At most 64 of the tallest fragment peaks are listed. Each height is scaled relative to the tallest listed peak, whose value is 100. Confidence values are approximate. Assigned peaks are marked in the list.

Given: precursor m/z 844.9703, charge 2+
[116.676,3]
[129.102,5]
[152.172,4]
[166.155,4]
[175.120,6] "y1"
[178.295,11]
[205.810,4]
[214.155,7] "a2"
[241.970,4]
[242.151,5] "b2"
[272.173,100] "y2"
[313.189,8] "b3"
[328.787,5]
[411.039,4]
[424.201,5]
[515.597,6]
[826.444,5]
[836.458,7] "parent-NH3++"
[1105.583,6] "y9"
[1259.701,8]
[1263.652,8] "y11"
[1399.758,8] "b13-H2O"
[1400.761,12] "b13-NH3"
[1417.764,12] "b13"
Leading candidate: QIALGTSKLNYLDPR
Estimated probability: 0.90
Precursor error: +0.2 ppm | Bond coverage: 6 of 14 | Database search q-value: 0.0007 | Observed mass: 1687.926 Da

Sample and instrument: Taxon: Homo sapiens. The sample: strain: HepG2; material: cell lysate; extract: biotinylated RNA probe streptavidin pull-down; fraction: gel band 03. Digestion: trypsin. Instrument = Orbitrap Fusion Lumos.